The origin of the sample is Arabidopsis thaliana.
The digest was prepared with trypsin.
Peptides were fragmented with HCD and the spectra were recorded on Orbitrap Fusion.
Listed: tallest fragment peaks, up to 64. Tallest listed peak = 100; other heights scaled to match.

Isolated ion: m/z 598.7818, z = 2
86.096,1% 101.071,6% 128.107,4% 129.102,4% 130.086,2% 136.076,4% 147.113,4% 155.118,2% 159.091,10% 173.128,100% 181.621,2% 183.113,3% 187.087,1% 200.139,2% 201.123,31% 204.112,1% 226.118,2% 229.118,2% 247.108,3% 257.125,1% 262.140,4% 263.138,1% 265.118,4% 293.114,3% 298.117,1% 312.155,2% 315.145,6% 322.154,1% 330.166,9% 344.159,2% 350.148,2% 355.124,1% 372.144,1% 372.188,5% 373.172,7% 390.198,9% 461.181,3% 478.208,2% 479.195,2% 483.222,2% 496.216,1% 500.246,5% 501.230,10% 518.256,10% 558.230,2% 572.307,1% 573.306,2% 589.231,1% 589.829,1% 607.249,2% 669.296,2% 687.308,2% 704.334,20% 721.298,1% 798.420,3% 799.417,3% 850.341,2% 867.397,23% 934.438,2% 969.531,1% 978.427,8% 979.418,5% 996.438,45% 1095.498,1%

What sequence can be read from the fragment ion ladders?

For the precursor at m/z 598.7818 in charge state 2+, the neutral mass is 1195.549 Da.

y ions in order from the C-terminus, measured from water plus a proton (19.018):
y1 147.113: +128.095 = K
y2 262.140: +115.027 = D
y3 390.198: +128.058 = Q
y4 518.256: +128.058 = Q
y5 704.334: +186.078 = W
y6 867.397: +163.063 = Y
y7 996.438: +129.041 = E
Last y ion to whole peptide (MH+): 200.12 = a gap that may be L/I + S, or T + V (this step gives no order)

The b-ion series, read from the N-terminus, with a start of 1.007 (one proton):
b2 201.123: +200.116 = a gap that may be L/I + S, or T + V (this step gives no order)
b3 330.166: +129.043 = E

Together the steps give [200.116]EYWQQDK, with each open stretch written as its mass.

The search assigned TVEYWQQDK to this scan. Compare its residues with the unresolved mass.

200.116 = TV (calculated 200.116)
Total: 1195.551 Da calculated, 1195.549 Da from the precursor.

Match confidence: near certain, 99%
Peak assignments:
immonium Q	101.071
y1-H2O	129.102
y1-NH3	130.086
immonium Y	136.076
y1	147.113
immonium W	159.091
a2	173.128
b2-H2O	183.113
b2	201.123
VE internal	229.118
QQ internal	257.125
y2	262.140
EY-CO internal	265.118
EY internal	293.114
b3-H2O	312.155
WQ internal	315.145
YW-CO internal	322.154
b3	330.166
y5-NH3++	344.159
YW internal	350.148
y3-H2O	372.188
y3-NH3	373.172
y3	390.198
EYW-H2O internal	461.181
YWQ internal	478.208
EYW internal	479.195
y4-H2O	500.246
y4-NH3	501.230
y4	518.256
WQQD internal	558.230
EYWQ internal	607.249
y5-NH3	687.308
y5	704.334
y6	867.397
y7-H2O	978.427
y7-NH3	979.418
y7	996.438